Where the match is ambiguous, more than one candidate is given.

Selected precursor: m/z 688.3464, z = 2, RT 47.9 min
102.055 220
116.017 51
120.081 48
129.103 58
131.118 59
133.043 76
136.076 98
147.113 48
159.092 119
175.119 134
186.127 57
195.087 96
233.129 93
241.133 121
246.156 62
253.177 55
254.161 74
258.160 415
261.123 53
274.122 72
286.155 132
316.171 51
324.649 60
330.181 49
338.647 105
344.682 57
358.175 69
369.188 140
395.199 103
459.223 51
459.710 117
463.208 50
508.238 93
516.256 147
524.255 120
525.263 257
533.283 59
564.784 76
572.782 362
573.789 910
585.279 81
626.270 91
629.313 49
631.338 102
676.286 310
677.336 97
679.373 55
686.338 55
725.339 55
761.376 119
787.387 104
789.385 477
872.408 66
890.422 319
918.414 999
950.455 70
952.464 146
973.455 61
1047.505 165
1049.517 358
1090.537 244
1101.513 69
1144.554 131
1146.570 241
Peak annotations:
y1 +K 147.113
y7 677.336
y11 1090.537
b2 +WV 286.155
y1-H2O 129.103
a2 258.160
immonium E 102.055
immonium W 159.092
Interpretation: WVAENVSASVADK
Certainty: 90%
Runners-up: nothing close
Molecular formula: C60H94N16O21
Calculated mass: 1374.6779 Da
Matched intensity: 14%
Bond coverage: 3 of 12
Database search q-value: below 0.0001
Protein: glyceraldehyde-3-phosphate dehydrogenase (phosphorylating) (TPI/GAP, D7FP79)
Location: 190-202
Species: Ectocarpus siliculosus
Neutral mass: 1374.678 Da

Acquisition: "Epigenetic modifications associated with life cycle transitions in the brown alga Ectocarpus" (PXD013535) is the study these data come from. Organism: Ectocarpus siliculosus. Experimental condition: strain: Ec32; material: histones from isolated nuclei; extract: acid-extracted histones, SDS-PAGE gel band, protease digest. Digestion was done with trypsin. Recorded with HCD fragmentation (instrument: Q Exactive HF-X).